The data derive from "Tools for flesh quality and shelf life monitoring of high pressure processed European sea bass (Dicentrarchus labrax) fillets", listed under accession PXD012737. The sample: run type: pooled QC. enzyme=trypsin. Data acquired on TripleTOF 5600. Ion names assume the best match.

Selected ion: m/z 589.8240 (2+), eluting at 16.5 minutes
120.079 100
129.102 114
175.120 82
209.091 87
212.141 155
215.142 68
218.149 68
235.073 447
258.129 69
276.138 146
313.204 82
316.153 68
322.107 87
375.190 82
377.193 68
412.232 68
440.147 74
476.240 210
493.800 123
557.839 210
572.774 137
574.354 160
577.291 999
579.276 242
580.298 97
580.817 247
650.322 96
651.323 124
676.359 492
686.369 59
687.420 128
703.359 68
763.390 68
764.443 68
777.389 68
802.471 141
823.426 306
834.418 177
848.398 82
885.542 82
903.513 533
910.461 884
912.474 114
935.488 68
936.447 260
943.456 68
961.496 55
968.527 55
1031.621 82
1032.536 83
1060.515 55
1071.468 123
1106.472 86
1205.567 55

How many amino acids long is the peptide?
The peptide has 11 residues.

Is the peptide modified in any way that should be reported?
Yes. Reportable: oxidation on M1.

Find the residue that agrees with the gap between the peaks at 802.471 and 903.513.
Observed 101.042, residue mass 101.048, matched to threonine (T).

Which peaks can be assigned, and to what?
218.15 y2 +AK
574.35 y6
802.47 y8 +DL
903.51 y9 +T
1031.62 y10 +K
276.14 b2 +M(+15.99)K
777.39 b7
961.50 b9 +AL
1032.54 b10 +A
129.10 y1-H2O
258.13 b2-H2O
580.82 precursor-H2O²⁺

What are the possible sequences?
M(+15.99)KTDLATALAK (confidence 0.99)